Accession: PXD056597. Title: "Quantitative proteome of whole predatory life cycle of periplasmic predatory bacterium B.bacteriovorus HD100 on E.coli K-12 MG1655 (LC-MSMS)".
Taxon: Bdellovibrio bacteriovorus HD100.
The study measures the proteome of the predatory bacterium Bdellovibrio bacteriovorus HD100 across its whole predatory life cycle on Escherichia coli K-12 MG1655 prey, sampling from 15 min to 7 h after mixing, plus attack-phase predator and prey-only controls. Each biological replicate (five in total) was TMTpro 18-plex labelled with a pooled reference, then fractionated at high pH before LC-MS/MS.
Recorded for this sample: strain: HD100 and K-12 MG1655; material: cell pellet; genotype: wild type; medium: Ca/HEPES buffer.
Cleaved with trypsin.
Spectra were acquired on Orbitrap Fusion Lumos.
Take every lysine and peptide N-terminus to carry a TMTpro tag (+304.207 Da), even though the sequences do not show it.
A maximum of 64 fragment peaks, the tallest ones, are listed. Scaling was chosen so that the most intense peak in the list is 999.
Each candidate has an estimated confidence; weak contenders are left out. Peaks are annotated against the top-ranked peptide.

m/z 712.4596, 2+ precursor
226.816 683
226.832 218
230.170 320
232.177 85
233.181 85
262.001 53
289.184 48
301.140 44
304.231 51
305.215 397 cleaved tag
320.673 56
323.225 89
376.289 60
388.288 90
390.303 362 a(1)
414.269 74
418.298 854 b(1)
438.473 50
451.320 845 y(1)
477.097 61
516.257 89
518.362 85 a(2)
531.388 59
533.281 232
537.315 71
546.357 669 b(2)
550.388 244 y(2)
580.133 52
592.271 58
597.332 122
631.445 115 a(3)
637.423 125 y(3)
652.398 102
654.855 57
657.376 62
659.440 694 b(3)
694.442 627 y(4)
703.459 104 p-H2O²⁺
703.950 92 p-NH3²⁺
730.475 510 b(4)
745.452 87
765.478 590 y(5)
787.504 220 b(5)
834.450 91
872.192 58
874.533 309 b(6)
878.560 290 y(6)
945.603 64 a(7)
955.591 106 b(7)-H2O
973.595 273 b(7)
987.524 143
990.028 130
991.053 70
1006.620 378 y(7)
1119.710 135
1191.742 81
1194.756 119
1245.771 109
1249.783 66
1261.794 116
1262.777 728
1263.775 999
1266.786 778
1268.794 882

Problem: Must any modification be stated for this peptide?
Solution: No, none.

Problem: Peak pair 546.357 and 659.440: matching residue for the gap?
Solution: The peaks are 113.083 apart, matching leucine or isoleucine (L/I) with residue mass 113.084.

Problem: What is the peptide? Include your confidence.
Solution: LQLAGSVK
Conf.: 99%

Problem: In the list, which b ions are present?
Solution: b1, b2, b3, b4, b5, b6 and b7.